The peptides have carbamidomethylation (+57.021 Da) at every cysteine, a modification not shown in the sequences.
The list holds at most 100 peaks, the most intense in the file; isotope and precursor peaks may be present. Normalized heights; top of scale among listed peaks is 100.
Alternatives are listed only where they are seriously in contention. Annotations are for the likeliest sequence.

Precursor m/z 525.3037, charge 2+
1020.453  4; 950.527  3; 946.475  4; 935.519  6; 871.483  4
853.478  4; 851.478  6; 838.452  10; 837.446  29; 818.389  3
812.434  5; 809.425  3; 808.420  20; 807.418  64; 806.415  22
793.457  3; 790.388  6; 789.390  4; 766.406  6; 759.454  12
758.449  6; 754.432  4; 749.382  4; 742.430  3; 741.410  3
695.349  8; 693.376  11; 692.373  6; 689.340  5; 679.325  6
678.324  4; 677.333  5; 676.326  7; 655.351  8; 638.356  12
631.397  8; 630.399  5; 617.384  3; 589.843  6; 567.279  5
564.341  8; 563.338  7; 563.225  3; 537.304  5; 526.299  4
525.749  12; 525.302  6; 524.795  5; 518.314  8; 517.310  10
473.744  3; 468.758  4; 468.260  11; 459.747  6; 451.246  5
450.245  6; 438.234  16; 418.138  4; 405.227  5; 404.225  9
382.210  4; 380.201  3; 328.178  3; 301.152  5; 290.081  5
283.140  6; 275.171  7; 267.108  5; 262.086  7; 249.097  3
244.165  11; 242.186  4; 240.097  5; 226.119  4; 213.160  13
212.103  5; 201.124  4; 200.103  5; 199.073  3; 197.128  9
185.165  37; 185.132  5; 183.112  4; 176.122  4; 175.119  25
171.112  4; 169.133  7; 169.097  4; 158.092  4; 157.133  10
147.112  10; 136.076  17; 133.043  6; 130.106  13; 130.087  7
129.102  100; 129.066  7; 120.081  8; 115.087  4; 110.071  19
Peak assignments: 147.112 y1 +K; 275.171 y3 +GA; 438.234 y4 +Y; 537.304 y5 +V; 638.356 y6 +T; 766.406 y7 +Q; 837.446 y8 +A; 950.527 y9 +I; 213.160 b2 +VI; 129.102 y1-H2O; 130.087 y1-NH3; 201.124 y2-NH3; 749.382 y7-NH3; 185.165 a2; 525.302 prec^2+; 283.140 int AQT-H2O; 301.152 int AQT; 136.076 Imm-Y; 130.106 y1-H2O 13C; 838.452 y8 13C
Peptide call: VIAQTVYGAK
P(correct): 99%
Modified residues: none | Calculated mass: 1048.5917 Da | Precursor mass error: +1.1 ppm | Intensity explained: 35% | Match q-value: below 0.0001 | From protein: Monofunctional C1-tetrahydrofolate synthase, mitochondrial (Mthfd1l, Q3V3R1) | Position in protein: 870-879 | Measured neutral mass: 1048.593 Da

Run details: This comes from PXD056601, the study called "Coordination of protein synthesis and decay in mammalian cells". The sample under study is from Mus musculus. Protease used: trypsin. Fragmentation: HCD; instrument: Orbitrap Exploris 480.